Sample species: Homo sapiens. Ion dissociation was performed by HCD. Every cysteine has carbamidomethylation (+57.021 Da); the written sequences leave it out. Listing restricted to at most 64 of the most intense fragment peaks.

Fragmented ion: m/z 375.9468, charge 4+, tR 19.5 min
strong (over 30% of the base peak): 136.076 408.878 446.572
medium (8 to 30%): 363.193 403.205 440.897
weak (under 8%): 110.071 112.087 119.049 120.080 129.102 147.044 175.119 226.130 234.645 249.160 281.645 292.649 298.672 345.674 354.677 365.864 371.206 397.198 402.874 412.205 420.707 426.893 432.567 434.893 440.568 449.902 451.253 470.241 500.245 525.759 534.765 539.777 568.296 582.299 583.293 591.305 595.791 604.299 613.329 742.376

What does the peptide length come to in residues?
Residues: 11.

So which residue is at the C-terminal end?
Arginine, written R.

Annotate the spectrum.
175.119 → y1 +R
234.645 → y3^2 +HR
298.672 → y4^2 +Q
363.193 → y5^2 +E
420.707 → y6^2 +D
470.241 → y7^2 +V
365.864 → y8^3 +R
408.878 → y9^3 +E
446.572 → y10^3 +L
451.253 → y3-NH3
226.130 → y3-NH3^2
354.677 → y5-NH3^2
539.777 → y8-NH3^2
604.299 → y9-NH3^2
249.160 → a2
371.206 → int(RVD)
500.245 → int(ERVD)
110.071 → immonium H
112.087 → immonium R-NH3
136.076 → immonium Y

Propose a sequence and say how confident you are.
{"YLERVDEQHRR": "firm, 99%"}

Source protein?
Hydroxymethylglutaryl-CoA synthase, mitochondrial (HMGCS2, P54868), residues 491 to 501.